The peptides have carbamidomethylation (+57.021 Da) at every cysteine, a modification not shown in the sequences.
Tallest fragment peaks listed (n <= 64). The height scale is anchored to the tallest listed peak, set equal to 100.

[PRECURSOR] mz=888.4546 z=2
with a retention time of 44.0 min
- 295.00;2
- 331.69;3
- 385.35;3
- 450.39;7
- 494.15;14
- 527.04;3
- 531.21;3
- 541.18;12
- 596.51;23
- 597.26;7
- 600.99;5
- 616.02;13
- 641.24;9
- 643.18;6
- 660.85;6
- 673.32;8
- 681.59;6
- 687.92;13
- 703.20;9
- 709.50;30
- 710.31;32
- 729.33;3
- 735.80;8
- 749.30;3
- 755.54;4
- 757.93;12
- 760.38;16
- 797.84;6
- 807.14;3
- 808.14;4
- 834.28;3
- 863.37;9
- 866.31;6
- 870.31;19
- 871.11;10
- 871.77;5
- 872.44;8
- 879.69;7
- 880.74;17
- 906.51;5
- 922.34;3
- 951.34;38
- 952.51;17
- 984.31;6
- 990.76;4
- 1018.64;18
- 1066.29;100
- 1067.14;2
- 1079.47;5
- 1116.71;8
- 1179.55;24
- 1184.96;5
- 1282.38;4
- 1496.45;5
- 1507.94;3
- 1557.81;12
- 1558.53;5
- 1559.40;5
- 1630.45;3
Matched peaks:
494.15	y4+
951.34	y8+
1066.29	y9+
1179.55	y10+
597.26	b5+
710.31	b6+
922.34	b8+
1282.38	b11+
1558.53	b13+
807.14	b7-H2O+
808.14	b7-NH3+
952.51	y8+ isotope
1067.14	y9+ isotope
1559.40	b13+ isotope
Candidate sequences:
- [Gln->pyro-Glu]-QLDQEIDPNFVYIAK [99%]
Modifications: cyclisation to pyroglutamate on the N-terminus | Matched intensity: 41% | Bond coverage: 6 of 14 | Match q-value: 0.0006 | Protein's organism: Trichococcus patagoniensis | Neutral mass: 1774.895 Da

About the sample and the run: Sample from Trichococcus patagoniensis. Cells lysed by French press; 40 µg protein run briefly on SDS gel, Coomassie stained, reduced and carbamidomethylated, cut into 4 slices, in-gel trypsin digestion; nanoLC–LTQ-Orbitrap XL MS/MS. Sample conditions: strain: DSM 18806T; material: cells; treatment: growth at 30 °C; extract: French press lysate, in-gel tryptic digest; fraction: gel slice d. The peptides come from proteins digested with trypsin. Fragmentation mode: CID. Fragments were measured at unit resolution, so match them within 0.5 m/z.